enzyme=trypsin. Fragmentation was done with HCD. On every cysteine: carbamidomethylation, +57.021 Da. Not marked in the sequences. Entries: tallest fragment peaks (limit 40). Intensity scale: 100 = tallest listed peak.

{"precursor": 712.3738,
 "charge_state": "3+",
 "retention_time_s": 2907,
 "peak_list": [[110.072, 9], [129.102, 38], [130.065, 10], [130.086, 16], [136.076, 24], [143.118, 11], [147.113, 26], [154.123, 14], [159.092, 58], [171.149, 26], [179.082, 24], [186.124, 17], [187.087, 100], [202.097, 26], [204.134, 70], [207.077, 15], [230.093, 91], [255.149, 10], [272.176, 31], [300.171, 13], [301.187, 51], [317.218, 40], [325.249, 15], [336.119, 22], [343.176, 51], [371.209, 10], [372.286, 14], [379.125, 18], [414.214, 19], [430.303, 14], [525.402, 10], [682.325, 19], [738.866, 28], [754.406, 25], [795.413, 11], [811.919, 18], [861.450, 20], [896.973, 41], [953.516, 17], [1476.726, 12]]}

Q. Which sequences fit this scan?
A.
#1 [Carbamyl]-WLAVDHENVRPDMVLLGK: 0.90

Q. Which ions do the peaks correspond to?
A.
110.072: immonium H
129.102: y1-H2O
130.086: y1-NH3
147.113: y1
159.092: immonium W
186.124: y2-H2O
202.097: a1
204.134: y2
230.093: b1
317.218: y3
343.176: b2
414.214: b3
430.303: y4
754.406: y13++
811.919: y14++
861.450: y15++
896.973: y16++
953.516: y17++

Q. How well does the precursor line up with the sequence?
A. Calculation gives m/z 712.3737, hence an error of +0.1 ppm.